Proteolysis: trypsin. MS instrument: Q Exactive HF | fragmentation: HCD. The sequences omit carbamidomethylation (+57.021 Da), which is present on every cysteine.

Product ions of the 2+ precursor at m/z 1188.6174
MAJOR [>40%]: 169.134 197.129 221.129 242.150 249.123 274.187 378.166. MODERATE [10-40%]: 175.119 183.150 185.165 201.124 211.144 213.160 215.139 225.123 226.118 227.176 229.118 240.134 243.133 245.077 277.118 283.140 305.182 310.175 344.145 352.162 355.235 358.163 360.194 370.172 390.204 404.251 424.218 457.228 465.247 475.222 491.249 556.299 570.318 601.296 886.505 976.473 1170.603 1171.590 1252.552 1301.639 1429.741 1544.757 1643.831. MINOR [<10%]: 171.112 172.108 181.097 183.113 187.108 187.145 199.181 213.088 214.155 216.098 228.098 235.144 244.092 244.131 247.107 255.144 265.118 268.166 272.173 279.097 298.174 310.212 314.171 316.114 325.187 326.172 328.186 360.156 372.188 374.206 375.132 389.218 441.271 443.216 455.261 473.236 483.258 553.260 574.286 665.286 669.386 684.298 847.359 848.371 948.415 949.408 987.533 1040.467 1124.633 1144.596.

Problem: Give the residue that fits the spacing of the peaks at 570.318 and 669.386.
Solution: Delta = 99.068; match: valine (V) (residue mass 99.068).

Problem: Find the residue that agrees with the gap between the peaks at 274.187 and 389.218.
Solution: Gap of 115.031 observed, consistent with residue mass 115.027 for aspartate (D).

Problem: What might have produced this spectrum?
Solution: LVLDEVVDKLPDIFDM(+15.99)EDVR [98%]

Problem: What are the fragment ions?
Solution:
274.187 → y2
213.160 → b2
175.119 → y1
976.473 → y8-CH4SO
185.165 → a2
601.296 → y5-CH4SO
1252.552 → y10
1301.639 → y11-CH4SO
1544.757 → y13-CH4SO
1429.741 → y12-CH4SO
570.318 → b5
1643.831 → y14-CH4SO
441.271 → b4
389.218 → y3
669.386 → b6
665.286 → y5
1040.467 → y8
372.188 → y3-NH3

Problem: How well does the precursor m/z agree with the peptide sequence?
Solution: Error in ppm: +11.4 (calculated m/z 1188.6038).